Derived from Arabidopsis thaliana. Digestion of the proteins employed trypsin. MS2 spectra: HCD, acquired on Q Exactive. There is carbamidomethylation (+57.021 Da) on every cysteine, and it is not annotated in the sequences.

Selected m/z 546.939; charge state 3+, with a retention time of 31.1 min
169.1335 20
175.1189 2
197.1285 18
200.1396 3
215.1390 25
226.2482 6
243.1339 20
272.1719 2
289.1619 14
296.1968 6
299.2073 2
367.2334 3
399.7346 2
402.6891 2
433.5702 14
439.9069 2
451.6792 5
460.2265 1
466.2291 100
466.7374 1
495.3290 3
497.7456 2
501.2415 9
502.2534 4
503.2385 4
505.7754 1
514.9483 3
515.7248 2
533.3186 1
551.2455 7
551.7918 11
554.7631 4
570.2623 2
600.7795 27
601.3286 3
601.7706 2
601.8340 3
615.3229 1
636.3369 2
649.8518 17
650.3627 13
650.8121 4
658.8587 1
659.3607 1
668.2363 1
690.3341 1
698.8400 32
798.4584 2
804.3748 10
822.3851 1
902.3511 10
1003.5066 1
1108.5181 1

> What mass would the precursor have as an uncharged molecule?
M = (m/z − 1.00728) × 3 = 1637.795 Da.

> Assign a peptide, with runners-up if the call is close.
LEPVVAKPHS(+79.97)PDNR
Certainty: 99%

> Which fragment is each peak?
- y1, 175.1189
- y2, 289.1619
- y4, 501.2415
- y5, 668.2363
- y7, 902.3511
- y7^2, 451.6792
- y8^2, 515.7248
- y9^2, 551.2455
- y10^2, 600.7795
- y12^2, 698.8400
- y12^3, 466.2291
- b2, 243.1339
- y5-H3PO4, 570.2623
- y7-H3PO4, 804.3748
- y7-H3PO4^2, 402.6891
- y8-H3PO4^2, 466.7374
- y9-H3PO4, 1003.5066
- y9-H3PO4^2, 502.2534
- y10-H3PO4^2, 551.7918
- y11-H3PO4^2, 601.3286
- y12-H3PO4^2, 649.8518
- a2, 215.1390
- int. PV-CO, 169.1335
- int. PV, 197.1285
- int. AK, 200.1396
- int. PVV, 296.1968
- int. VAK, 299.2073
- int. PVVA, 367.2334
- int. PVVAK, 495.3290
- y11-H3PO4^2 13C, 601.8340